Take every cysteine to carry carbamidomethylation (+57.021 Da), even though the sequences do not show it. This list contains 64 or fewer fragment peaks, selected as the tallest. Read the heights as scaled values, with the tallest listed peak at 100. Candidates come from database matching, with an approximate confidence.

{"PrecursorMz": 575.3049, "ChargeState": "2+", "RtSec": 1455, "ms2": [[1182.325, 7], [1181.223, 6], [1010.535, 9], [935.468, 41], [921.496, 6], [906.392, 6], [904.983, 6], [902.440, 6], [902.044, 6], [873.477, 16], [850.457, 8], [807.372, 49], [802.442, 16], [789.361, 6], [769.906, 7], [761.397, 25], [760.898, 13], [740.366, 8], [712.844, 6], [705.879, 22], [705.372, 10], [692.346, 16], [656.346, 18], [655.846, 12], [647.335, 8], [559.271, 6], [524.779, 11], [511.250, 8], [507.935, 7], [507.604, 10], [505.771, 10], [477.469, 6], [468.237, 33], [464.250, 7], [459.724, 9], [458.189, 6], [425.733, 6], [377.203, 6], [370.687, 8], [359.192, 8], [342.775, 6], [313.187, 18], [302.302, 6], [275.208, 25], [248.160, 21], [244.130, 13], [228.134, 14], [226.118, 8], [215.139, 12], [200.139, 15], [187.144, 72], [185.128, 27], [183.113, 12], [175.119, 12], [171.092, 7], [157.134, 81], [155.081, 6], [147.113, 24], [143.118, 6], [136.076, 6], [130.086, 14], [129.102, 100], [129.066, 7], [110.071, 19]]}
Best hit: TLKDSLDETK
Est. probability: 0.99
Lower-ranked matches: nothing close
Modified residues: none
Monoisotopic mass: 1148.5925 Da
Bonds covered: 7 of 9
From protein: RNA cytidine acetyltransferase (NAT10, A0A0F7SQA9)
Observed mass: 1148.595 Da
Order not shown by the fragments: S5-D7
Assignments:
y1-H2O: 129.102
y1-NH3: 130.086
y1: 147.113
a2: 187.144
b2: 215.139
y2: 248.160
y3-H2O: 359.192
y3: 377.203
y8-NH3^2: 459.724
y8^2: 468.237
y9^2: 524.779
y6: 692.346
y7-H2O: 789.361
y7: 807.372
b8: 902.440
y8: 935.468
Likely also present: AIQVATQHAGGLGQDKK [z=3] - b2 185.128, y2 275.208, b3 313.187, y8 802.442, y9 873.477, y10 1010.535

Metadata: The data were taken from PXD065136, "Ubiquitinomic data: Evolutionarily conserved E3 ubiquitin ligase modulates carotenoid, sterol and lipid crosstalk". The sample was prepared from Phaffia rhodozyma. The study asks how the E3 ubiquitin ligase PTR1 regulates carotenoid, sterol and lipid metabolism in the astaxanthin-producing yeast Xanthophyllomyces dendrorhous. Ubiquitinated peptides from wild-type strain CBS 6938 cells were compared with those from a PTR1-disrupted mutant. Proteins were extracted from 12 h cultures in urea buffer, alkylated with iodoacetamide, digested with trypsin and desalted on C18. K-ε-GG peptides were enriched by antibody. Analysis used nanoLC C18 on a Q Exactive HF-X in positive mode, DDA top20 with HCD. The sample: strain: CBS 6938; material: cells; time: 12 h culture; extract: K-ε-GG ubiquitin remnant peptide enrichment. Digestion enzyme: trypsin. Instrument: Q Exactive HF-X, HCD.